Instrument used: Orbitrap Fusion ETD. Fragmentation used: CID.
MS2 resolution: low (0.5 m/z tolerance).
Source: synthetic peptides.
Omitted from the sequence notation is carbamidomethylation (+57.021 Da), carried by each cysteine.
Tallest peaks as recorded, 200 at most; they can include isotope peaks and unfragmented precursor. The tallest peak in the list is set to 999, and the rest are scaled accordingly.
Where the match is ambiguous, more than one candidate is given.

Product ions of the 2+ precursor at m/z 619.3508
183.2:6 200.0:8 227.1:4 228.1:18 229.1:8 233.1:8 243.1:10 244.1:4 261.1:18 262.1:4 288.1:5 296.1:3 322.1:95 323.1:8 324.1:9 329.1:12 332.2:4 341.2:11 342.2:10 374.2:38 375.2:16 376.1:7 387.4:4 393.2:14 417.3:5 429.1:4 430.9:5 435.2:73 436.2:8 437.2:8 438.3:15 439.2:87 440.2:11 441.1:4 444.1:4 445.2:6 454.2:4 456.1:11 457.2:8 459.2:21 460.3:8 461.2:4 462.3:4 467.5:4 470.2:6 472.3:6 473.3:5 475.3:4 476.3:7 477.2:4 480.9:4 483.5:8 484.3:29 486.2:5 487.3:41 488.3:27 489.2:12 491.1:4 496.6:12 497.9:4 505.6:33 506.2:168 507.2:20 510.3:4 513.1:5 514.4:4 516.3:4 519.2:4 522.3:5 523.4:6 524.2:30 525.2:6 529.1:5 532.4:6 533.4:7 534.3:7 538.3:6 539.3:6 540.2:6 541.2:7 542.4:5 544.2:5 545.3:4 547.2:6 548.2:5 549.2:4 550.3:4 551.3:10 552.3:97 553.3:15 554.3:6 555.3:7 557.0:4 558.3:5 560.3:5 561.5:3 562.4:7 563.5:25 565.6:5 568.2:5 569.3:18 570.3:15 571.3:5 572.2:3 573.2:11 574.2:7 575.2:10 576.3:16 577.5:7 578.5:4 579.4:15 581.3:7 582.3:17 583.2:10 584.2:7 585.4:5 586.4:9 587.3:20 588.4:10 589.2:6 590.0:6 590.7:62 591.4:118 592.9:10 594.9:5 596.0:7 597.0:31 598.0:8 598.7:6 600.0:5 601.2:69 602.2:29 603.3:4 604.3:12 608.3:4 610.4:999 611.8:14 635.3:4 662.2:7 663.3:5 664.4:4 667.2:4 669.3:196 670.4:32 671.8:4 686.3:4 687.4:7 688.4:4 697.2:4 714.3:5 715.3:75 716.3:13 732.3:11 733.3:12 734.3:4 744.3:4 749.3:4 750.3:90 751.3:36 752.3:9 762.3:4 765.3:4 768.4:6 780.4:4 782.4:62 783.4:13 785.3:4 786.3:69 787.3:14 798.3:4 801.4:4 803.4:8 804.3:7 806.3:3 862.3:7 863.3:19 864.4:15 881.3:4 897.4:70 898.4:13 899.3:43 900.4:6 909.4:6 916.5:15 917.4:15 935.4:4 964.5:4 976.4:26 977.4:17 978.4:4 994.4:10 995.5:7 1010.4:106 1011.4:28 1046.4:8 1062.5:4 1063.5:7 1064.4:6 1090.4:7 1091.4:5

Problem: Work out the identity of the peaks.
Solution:
ion	m/z
y2	322.1
y3	435.2
y4	506.2
y5	669.3
y6	782.4
y7	897.4
y8	1010.4
b4-NH3	439.2
b5-NH3	552.3
b6-NH3	715.3
b7-NH3	786.3
b8-NH3	899.3
p-H2O++	610.4
y3 13C	436.2
b4-NH3 13C	440.2
y4 13C	507.2
b5-NH3 13C	553.3
y5 13C	670.4
b6-NH3 13C	716.3
y6 13C	783.4
b7-NH3 13C	787.3
b8-NH3 13C	900.4
y8 13C	1011.4

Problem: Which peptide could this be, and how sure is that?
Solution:
* QVLDLYALFR [0.99]

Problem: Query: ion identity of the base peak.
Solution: The peak at m/z 610.4 is assigned to p-H2O++, which represents the whole peptide after loss of water.